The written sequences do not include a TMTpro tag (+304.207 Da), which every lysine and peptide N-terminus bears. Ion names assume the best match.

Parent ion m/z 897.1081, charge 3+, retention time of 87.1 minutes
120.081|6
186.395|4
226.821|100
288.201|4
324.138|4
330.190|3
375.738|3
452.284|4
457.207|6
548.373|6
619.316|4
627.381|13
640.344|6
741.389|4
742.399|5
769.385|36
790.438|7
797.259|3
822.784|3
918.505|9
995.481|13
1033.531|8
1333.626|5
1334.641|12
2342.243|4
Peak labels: y2 288.20, y5 627.38, y6 790.44, y7 918.51, y8 1033.53, y11 1333.63, b1 452.28, b3 640.34, b4 769.39, b6 995.48, a4 741.39, immonium F 120.08
ID: FMGEPEFTIDNADQYPEILR
ID confidence: 99%
Close rivals: none in contention
Calculated mass: 2688.3066 Da; Precursor error: -1.5 ppm; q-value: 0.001; Order not shown by the fragments: M2-G3, P5-E6, F7-I9, D10-A12, P16-I18, L19-R20

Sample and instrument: Enzyme: trypsin. Acquisition was done on Orbitrap Fusion Lumos.